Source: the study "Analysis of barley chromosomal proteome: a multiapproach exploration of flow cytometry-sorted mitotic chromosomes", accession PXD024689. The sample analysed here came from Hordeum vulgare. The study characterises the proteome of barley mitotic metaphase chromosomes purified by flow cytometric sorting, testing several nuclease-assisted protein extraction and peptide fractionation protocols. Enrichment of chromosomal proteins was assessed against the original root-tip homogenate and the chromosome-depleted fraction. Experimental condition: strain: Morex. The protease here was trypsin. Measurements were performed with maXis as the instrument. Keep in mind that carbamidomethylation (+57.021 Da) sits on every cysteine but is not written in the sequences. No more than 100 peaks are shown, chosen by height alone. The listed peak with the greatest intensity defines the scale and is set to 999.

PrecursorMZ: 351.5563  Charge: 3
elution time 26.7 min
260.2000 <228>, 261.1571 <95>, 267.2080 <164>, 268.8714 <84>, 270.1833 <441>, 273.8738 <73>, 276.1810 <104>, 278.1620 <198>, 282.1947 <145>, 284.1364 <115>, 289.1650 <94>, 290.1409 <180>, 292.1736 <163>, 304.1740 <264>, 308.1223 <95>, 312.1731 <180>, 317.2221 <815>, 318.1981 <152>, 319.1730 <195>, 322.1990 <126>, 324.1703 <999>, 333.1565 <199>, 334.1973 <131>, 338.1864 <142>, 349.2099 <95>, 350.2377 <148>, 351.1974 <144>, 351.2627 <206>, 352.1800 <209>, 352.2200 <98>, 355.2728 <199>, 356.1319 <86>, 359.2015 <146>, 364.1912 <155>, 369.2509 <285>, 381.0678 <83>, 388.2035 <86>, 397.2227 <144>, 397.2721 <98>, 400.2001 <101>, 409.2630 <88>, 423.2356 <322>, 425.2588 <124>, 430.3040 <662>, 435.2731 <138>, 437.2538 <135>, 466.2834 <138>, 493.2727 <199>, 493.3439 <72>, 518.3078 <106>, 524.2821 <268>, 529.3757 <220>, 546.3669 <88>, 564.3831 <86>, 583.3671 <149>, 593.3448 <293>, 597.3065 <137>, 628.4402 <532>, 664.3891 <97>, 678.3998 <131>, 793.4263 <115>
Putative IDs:
1. SISHVVIGLK [very strong]
PTMs: none
Chemical formula: C48H85N13O13
Mass error: +7.7 ppm
Explained intensity: 44%
Order not fixed by the main ion series: S1-H4, L9-K10
Assignments:
324.17,internal-SHV
317.22,y3
430.30,y4
628.44,y6
270.18,internal-VIG
423.24,internal-SHVV
369.25,internal-VVIG
524.28,b5
260.20,y2
529.38,y5
312.17,b6^2
338.19,internal-ISH
437.25,internal-ISHV